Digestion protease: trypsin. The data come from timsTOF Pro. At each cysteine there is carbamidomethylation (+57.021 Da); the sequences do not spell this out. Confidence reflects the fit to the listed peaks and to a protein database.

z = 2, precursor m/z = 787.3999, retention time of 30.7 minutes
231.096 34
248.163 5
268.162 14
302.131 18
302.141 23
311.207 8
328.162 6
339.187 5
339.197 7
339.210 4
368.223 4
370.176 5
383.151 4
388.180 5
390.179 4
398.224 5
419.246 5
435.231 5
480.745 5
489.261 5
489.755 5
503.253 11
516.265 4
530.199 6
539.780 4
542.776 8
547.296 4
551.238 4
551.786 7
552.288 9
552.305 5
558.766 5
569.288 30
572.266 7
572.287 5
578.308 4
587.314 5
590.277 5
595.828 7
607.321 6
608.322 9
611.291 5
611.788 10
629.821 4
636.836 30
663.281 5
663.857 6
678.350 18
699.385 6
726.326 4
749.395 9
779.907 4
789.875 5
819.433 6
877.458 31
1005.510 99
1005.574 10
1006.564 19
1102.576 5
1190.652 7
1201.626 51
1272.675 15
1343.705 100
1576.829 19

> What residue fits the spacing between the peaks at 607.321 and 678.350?
Gap 71.029: alanine (A), residue mass 71.037.

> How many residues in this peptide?
Number of residues: 17.

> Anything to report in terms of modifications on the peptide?
Negative.

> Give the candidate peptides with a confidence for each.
{"GALDHLAAQGAPVAAPD": "99%"}

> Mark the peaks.
| m/z | ion |
|---|---|
| 231.096 | y2 |
| 302.131 | y3 |
| 328.162 | int. AAQG |
| 503.253 | b11++ |
| 542.776 | b12-H2O++ |
| 551.786 | b12++ |
| 552.288 | b12++ 13C |
| 569.288 | y6 |
| 607.321 | b6 |
| 636.836 | b14++ |
| 663.857 | b15-NH3++ |
| 678.350 | b7 |
| 749.395 | b8 |
| 877.458 | b9 |
| 1005.510 | b11 |
| 1102.576 | b12 |
| 1201.626 | b13 |
| 1272.675 | b14 |
| 1343.705 | b15 |

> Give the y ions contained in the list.
y2, y3 and y6.

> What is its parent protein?
6,7-dimethyl-8-ribityllumazine synthase 1 (ribH1, Q9A9S4), residues 27 to 43.

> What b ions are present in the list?
b6, b7, b8, b9, b11, b12, b13, b14 and b15.